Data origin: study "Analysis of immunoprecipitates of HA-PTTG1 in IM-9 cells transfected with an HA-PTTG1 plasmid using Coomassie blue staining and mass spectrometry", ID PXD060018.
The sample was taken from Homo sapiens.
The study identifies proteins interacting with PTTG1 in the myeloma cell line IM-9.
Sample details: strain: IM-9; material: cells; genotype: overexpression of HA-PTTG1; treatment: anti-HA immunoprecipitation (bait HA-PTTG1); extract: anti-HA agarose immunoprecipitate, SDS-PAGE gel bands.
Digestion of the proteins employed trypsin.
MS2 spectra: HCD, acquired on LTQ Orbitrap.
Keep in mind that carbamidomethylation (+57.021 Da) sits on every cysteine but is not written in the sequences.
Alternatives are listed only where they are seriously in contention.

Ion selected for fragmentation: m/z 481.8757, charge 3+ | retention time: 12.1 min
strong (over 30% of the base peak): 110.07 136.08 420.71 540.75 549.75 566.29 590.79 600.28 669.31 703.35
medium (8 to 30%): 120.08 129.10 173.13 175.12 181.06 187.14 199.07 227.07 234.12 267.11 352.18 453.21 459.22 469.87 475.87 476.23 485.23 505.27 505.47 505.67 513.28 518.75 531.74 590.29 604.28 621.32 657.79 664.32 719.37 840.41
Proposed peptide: EDTEEHHLRDY [99%]
PTMs: none
Monoisotopic mass: 1442.6062 Da
Error: -0.7 ppm
Matched intensity: 52%
Cleavages seen: 8 of 10
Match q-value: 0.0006
Observed mass: 1442.605 Da
Order taken from the database: R9-Y11
Fragment ions:
Imm-H	110.07
Imm-Y	136.08
b(2)-18	227.07
int. EH	267.11
y(5)^2+	352.18
y(6)^2+	420.71
y(3)	453.21
precursor-18^3+	475.87
y(7)-18^2+	476.23
y(7)^2+	485.23
y(8)-18^2+	540.75
y(8)^2+	549.75
y(4)	566.29
y(9)^2+	600.28
y(10)^2+	657.79
y(5)	703.35
y(6)	840.41